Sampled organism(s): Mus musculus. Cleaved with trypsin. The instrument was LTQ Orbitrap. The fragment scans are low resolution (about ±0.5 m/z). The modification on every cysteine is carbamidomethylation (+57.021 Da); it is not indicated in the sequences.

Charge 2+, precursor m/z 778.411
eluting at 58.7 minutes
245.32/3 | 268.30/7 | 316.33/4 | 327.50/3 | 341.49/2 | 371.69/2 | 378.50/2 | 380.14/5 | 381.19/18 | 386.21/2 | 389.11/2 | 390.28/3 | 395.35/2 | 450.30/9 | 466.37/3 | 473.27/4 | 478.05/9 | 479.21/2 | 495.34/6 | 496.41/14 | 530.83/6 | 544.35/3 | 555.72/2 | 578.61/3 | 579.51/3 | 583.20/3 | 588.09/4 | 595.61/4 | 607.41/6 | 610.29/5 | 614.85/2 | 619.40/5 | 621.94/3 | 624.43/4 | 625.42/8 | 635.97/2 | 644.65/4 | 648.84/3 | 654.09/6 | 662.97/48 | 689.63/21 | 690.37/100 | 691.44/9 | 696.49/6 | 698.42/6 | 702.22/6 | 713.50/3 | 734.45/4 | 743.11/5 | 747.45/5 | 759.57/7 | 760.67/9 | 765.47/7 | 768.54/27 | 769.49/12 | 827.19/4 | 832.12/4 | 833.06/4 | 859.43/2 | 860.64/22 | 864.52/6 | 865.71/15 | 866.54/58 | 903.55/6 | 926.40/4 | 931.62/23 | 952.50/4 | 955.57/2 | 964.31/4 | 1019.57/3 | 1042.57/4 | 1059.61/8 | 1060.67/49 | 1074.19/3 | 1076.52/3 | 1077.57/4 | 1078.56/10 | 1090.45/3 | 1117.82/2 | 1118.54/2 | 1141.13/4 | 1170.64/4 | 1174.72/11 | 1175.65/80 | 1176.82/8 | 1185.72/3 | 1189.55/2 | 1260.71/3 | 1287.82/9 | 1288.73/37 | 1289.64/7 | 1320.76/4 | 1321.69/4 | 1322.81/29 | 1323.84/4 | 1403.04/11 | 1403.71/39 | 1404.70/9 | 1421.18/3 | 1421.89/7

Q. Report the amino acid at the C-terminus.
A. Lysine, K.

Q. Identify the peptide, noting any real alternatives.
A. AR(+6.02)PFPDGLAEDIDK(+6.02) (near certain)

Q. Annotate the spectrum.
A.
268.30 y2
381.19 y3
450.30 a4
496.41 y4
607.41 y5-H2O
625.42 y5
690.37 b6
691.44 b6 13C
696.49 y6
747.45 b7
860.64 b8
866.54 y8
931.62 b9
1042.57 b10-H2O
1060.67 b10
1078.56 y10
1175.65 b11
1176.82 b11 13C
1288.73 b12
1289.64 b12 13C
1322.81 y12
1323.84 y12 13C
1403.71 b13
1404.70 b13 13C

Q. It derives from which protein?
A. Elongation factor 2 (Eef2, P58252), residues 606 to 619.